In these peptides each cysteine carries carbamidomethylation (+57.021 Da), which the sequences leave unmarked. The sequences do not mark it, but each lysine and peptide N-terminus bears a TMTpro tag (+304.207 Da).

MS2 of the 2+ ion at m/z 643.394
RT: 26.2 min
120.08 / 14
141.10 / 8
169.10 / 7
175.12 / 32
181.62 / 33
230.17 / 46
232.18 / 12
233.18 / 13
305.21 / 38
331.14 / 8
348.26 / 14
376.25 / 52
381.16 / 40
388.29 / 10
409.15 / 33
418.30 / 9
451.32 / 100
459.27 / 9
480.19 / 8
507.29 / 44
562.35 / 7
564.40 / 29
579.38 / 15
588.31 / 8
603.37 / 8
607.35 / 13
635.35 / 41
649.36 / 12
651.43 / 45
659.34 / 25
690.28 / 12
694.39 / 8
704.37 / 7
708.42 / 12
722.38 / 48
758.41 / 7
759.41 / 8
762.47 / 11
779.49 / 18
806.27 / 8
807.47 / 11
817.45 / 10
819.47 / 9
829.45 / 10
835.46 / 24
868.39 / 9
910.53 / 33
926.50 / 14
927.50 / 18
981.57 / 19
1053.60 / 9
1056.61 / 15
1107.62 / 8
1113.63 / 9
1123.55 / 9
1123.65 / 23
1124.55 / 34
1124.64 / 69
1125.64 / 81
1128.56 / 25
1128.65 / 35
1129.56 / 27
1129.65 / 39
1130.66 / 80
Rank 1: AM[+15.9949]GAALK
Posterior probability: 0.85
Modified residues: oxidation on M2; Elemental formula: C44[13C]14H102N10[15N]4O15S; Intensity explained: 25%; Cleavages seen: 3 of 6; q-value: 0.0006; Source protein: Isoform 2 of Proteolipid protein 2 (PLP2, Q04941-2); Neutral mass: 1284.773 Da; Order taken from the database: M2-A5
Identified fragments:
451.32  y1
564.40  y2
910.53  y6
376.25  b1
722.38  b5
835.46  b6
704.37  b5-H2O
817.45  b6-H2O
348.26  a1
694.39  a5
807.47  a6
305.21  tag ion

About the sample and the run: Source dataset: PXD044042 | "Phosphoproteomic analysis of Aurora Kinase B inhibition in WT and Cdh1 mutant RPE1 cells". The sample originates from Homo sapiens. Experimental condition: strain: RPE1; material: cells; tmt mix: wild type and Cdh1 mutant, barasertib and untreated. Digestion: trypsin. Spectra from Orbitrap Eclipse, fragmentation method HCD.